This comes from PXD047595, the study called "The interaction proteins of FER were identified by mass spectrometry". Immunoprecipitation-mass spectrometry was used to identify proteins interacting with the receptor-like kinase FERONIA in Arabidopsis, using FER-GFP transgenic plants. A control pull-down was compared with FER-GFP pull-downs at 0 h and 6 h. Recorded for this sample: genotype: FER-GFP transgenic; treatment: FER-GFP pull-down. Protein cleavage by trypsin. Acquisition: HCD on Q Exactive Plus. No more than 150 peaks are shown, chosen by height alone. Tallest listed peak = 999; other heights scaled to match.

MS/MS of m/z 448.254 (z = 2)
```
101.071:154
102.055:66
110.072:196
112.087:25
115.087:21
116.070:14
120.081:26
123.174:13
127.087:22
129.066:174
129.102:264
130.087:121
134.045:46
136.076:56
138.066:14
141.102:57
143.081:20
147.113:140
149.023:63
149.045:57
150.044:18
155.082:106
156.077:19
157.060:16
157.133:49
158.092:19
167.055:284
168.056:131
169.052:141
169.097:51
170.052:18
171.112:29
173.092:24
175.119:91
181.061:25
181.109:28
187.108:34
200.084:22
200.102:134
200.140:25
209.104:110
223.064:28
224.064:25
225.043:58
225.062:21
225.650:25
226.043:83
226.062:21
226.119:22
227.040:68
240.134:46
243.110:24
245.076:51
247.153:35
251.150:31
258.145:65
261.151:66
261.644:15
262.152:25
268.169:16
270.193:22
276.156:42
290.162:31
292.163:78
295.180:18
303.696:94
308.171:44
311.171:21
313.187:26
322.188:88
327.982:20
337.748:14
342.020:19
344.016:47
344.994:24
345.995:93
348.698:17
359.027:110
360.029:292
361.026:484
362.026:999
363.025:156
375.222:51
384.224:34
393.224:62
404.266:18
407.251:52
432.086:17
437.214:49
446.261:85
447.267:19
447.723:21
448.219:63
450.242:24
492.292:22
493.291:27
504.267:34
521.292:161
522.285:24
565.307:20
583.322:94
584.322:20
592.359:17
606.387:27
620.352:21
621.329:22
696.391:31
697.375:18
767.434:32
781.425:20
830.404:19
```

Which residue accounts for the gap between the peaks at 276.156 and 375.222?
It works out to 99.066, which fits valine (V) (residue mass 99.068).

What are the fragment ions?
101.071 (a2), 102.055 (E immonium), 110.072 (H immonium), 129.066 (b2), 129.102 (y1-H2O), 130.087 (y1-NH3), 147.113 (y1), 200.102 (b3), 258.145 (y2-H2O), 276.156 (y2), 292.163 (y5++), 295.180 (b4-H2O), 308.171 (internal HAV), 313.187 (b4), 322.188 (internal ALH), 375.222 (y3), 384.224 (y7++), 393.224 (internal AALH), 437.214 (internal HAVE), 446.261 (y4), 447.267 (y4 M+1), 450.242 (b5), 565.307 (y5-H2O), 583.322 (y5), 584.322 (y5 M+1), 592.359 (a7), 620.352 (b7), 767.434 (y7)

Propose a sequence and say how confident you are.
#1 GAALHAVEK: 0.99

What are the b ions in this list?
b2, b3, b4, b5 and b7.